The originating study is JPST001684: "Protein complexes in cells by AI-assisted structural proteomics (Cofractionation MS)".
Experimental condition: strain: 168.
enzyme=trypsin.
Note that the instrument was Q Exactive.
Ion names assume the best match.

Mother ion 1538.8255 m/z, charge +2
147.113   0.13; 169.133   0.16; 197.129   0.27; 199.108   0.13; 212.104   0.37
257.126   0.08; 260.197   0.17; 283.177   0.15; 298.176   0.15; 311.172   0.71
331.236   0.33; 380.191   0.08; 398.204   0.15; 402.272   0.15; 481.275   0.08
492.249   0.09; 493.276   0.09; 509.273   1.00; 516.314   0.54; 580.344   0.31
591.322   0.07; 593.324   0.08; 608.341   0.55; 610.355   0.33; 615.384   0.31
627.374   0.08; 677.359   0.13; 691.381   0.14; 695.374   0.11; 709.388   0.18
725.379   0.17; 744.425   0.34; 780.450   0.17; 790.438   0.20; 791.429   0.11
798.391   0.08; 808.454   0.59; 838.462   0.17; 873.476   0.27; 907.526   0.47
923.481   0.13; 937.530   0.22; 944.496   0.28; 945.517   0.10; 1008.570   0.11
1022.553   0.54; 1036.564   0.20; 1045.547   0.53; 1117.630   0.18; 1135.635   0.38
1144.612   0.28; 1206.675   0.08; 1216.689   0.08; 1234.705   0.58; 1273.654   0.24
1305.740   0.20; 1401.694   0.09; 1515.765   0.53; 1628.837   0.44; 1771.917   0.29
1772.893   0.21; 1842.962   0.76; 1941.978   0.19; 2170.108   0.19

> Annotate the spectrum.
  147.11 y1
  260.20 y2
  331.24 y3
  402.27 y4
  516.31 y5
  615.38 y6
  744.43 y7
  873.48 y8
  944.50 y9
  1045.55 y10
  1144.61 y11
  1273.65 y12
  1515.77 y14
  1628.84 y15
  1771.92 y16
  1842.96 y17
  2170.11 y20
  197.13 b2
  298.18 b3
  509.27 b5
  608.34 b6
  695.37 b7
  808.45 b8
  907.53 b9
  1022.55 b10
  1135.64 b11
  1234.71 b12
  1305.74 b13
  492.25 b5-NH3
  591.32 b6-NH3
  677.36 b7-H2O
  790.44 b8-H2O
  791.43 b8-NH3
  1117.63 b11-H2O
  1216.69 b12-H2O
  169.13 a2
  481.28 a5
  580.34 a6
  199.11 PT internal
  212.10 PN internal
  257.13 NAA internal
  311.17 PNV internal
  398.20 PNVS internal
  610.36 PNVSLV internal

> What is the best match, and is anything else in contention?
1) VPTPNVSLVDLVAE[Methyl]LNQEVTAEEVNAALK	90%

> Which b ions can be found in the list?
b2, b3, b5, b6, b7, b8, b9, b10, b11, b12 and b13.

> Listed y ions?
y1, y2, y3, y4, y5, y6, y7, y8, y9, y10, y11, y12, y14, y15, y16, y17 and y20.

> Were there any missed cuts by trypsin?
Count: 0.

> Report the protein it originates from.
Glyceraldehyde-3-phosphate dehydrogenase 1 (gapA, P09124), residues 234 to 262.